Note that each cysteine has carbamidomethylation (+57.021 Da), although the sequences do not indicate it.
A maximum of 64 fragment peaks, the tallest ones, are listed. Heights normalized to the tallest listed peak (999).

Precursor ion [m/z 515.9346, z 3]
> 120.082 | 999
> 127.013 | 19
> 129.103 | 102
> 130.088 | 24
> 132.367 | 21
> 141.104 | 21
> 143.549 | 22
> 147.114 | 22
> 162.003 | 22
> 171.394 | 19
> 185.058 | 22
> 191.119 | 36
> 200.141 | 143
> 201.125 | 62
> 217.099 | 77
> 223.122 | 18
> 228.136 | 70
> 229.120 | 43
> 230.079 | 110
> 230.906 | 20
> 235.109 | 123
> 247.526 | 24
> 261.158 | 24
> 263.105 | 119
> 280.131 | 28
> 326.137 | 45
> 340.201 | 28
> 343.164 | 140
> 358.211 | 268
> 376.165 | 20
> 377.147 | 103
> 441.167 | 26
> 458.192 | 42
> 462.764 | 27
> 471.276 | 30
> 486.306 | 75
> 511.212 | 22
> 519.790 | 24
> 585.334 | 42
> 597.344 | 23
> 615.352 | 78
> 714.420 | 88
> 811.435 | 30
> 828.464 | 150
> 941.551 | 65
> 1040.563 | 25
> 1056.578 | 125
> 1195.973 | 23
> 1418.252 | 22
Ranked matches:
- FDNIDLNVEKPNK	secure, 99%
Modifications: none; Elemental formula: C68H108N18O23; Error: -1.0 ppm; Matched intensity: 86%; Cleavages seen: 11 of 12; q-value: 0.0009; Protein: Kinesin-like protein KIF20B isoform X1 (LOC113499871, A0A7E5W7P1); Location: 1085-1097; Peptide ends: one end was not made by the enzyme
Peak labels:
y1	147.114
y2	261.158
y3	358.211
y4	486.306
y5	615.352
y6	714.420
y7	828.464
y8	941.551
y8++	471.276
y9	1056.578
y10++	585.334
b2	263.105
b3	377.147
y1-H2O	129.103
y1-NH3	130.088
y3-H2O	340.201
y5-H2O	597.344
y7-NH3	811.435
y8-NH3++	462.764
y9-H2O++	519.790
a2	235.109
NI-CO internal	200.141
ID-CO internal	201.125
NI internal	228.136
ID internal	229.120
DN internal	230.079
DNI internal	343.164
DNID internal	458.192
imm. F	120.082

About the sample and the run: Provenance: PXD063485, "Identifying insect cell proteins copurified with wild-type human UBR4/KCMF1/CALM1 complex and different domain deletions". Sample source (organism): Trichoplusia ni. Human UBR4/KCMF1/CALM1 E4 ubiquitin ligase complexes (wild type and deletions of the KCMF1 ZZ-DZB domain, the UBR4 BS2 domain or the UBR4 UBL domain) were purified from insect cells. LC-MS identified insect proteins that copurify with the complexes, looking for proteins lost on domain deletion. Digests with three proteases were used to map the native N-termini of the copurified proteins. Each run is a combined search result covering several complex variants. Recorded for this sample: strain: High Five cells; material: purified recombinant human UBR4/KCMF1/CALM1 complex with copurified insect proteins; extract: HisTrap affinity and size-exclusion purification. Enzyme: trypsin. These are HCD spectra acquired on Orbitrap Exploris 480.